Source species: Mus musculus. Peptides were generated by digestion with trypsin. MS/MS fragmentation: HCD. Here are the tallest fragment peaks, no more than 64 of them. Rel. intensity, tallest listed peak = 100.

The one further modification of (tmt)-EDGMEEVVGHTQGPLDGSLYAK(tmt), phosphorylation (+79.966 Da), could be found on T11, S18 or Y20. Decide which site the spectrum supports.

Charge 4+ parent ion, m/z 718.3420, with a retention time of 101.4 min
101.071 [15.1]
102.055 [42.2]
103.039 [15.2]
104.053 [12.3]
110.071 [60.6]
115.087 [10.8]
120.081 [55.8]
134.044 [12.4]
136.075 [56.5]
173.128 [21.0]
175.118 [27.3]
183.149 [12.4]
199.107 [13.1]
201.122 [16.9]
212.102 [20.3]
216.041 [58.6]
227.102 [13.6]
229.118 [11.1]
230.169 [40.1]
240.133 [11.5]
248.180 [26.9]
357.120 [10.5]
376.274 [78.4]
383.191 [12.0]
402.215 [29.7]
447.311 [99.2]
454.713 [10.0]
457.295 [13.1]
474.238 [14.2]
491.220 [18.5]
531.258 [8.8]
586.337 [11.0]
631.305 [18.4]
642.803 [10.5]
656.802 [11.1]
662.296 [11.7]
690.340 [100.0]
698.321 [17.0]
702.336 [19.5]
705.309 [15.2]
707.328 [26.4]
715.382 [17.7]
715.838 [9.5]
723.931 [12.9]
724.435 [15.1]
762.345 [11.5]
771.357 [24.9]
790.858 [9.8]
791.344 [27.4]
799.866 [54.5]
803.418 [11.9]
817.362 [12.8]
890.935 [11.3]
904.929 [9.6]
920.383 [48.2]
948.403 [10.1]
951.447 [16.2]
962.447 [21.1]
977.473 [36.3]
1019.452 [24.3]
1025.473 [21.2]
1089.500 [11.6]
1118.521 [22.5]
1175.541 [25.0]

Ion(s) y4 2+ at 402.215, y3 at 690.340 and y4 at 803.418: match for Y20, no match for S18. Modification at Y20 explains y4 2+ at 402.215, y3 at 690.340 and b13 2+ at 799.866; modification at T11 does not. It sits on Y20: (tmt)-EDGMEEVVGHTQGPLDGSLY(ph)AK(tmt).

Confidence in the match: 99%
Explained peaks:
imm. Q: 101.071
imm. E: 102.055
imm. M: 104.053
imm. H: 110.071
imm. Y: 136.075
SL-CO internal: 173.128
SL internal: 201.122
imm. Y(ph): 216.041
EV internal: 229.118
whole tag: 230.169
LY(ph) internal: 357.120
y1: 376.274
GPLD internal: 383.191
y4 2+: 402.215
y2: 447.311
b2: 474.238
b3: 531.258
b10 2+: 656.802
b4: 662.296
y3: 690.340
b11-H2O 2+: 698.321
b11 2+: 707.328
b12-H2O 2+: 762.345
b12 2+: 771.357
b13-H2O 2+: 790.858
b5: 791.344
b13 2+: 799.866
y4: 803.418
b15 2+: 904.929
b6: 920.383
b16 2+: 962.447
b7: 1019.452
b18-H2O 2+: 1025.473
b8: 1118.521
b9: 1175.541